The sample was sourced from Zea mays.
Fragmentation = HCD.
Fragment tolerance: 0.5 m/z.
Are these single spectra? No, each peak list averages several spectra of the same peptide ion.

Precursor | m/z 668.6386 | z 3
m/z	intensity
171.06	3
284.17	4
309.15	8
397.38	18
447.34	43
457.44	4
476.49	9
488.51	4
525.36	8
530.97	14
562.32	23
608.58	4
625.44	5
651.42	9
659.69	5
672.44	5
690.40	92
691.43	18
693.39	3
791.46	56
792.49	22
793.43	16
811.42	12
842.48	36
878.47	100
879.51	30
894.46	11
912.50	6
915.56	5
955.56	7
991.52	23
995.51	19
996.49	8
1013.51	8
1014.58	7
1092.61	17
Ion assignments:
- y4, 447.34
- y5, 562.32
- y7, 690.40
- y8, 791.46
- y9, 878.47
- y10, 991.52
- y11, 1092.61
- b3, 309.15
- b5, 525.36
- b8, 811.42
- b9, 912.50
- b10, 1013.51
- b19^2, 915.56
- y7-18, 672.44
- b7-17, 693.39
- b8-18^2, 397.38
- b9-18, 894.46
- b10-18, 995.51
- y7 M+1, 691.43
- y8 M+1, 792.49
- y9 M+1, 879.51
- b10 M+1, 1014.58
Possible sequences:
- GNHESANTTTLSTGADASNR, 0.99
Modified residues: none; Formula: C77H126N28O35; Backbone bonds with an ion: 11 of 19; Residues whose order the peaks leave open: G1-H3, E4-S5, A6-T8, G14-A15, A17-N19